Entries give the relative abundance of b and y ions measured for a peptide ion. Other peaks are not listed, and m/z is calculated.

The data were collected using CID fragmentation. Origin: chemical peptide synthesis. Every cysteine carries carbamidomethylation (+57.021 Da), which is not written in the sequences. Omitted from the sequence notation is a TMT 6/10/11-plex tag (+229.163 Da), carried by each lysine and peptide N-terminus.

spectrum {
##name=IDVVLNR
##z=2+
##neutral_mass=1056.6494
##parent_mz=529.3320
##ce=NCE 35
175.119/0.190 <y1>
289.162/0.030 <y2>
300.695/0.040 <y5++>
343.254/0.160 <b1>
402.246/0.050 <y3>
458.281/1.000 <b2>
501.314/0.170 <y4>
557.350/0.230 <b3>
600.383/0.910 <y5>
656.418/0.550 <b4>
715.410/0.460 <y6>
769.502/0.350 <b5>
883.545/0.370 <b6>
}

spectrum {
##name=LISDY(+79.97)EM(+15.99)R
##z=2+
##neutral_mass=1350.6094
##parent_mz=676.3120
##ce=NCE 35
322.154/0.220 <y2>
343.254/0.300 <b1>
451.197/0.020 <y3>
456.338/0.400 <b2>
543.370/0.090 <b3>
658.397/1.000 <b4>
694.227/0.500 <y4>
809.254/0.040 <y5>
896.286/0.320 <y6>
901.427/0.070 <b5>
1009.370/0.280 <y7>
1030.470/0.490 <b6>
1177.505/0.100 <b7>
}

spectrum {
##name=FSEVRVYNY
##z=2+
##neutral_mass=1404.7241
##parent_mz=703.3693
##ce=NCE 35
296.124/0.030 <y2>
377.239/0.136 <b1>
424.745/0.273 <b5++>
459.187/0.015 <y3>
464.271/0.121 <b2>
474.279/0.045 <b6++>
555.811/0.182 <b7++>
593.313/0.939 <b3>
692.382/0.076 <b4>
714.357/0.045 <y5>
813.425/1.000 <y6>
848.483/0.045 <b5>
942.468/0.061 <y7>
947.551/0.015 <b6>
1029.500/0.303 <y8>
1110.615/0.030 <b7>
}

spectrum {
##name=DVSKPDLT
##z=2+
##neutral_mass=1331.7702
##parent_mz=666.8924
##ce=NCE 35
345.197/0.030 <b1>
444.266/0.070 <b2>
445.229/0.030 <y4>
550.821/1.000 <b6++>
607.363/0.110 <b7++>
888.555/0.010 <b4>
889.519/0.030 <y6>
988.588/0.020 <y7>
}

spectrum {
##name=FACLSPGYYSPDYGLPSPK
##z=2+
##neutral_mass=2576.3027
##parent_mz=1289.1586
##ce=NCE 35
376.276/0.039 <y1>
377.239/0.039 <b1>
448.276/0.078 <b2>
473.328/0.549 <y2>
560.361/0.020 <y3>
608.306/0.255 <b3>
657.413/1.000 <y4>
721.390/0.235 <b4>
770.497/0.078 <y5>
808.422/0.843 <b5>
827.519/0.137 <y6>
962.497/0.078 <b7>
990.582/0.667 <y7>
1101.043/0.059 <y18++>
1105.609/0.059 <y8>
1125.560/0.314 <b8>
1202.662/0.471 <y9>
1289.694/0.020 <y10>
1375.655/0.314 <b10>
1452.757/0.157 <y11>
1587.735/0.529 <b12>
1615.821/0.039 <y12>
1672.842/0.078 <y13>
1750.798/0.118 <b13>
1769.895/0.510 <y14>
1807.820/0.098 <b14>
1856.927/0.118 <y15>
1920.904/0.510 <b15>
1970.011/0.039 <y16>
}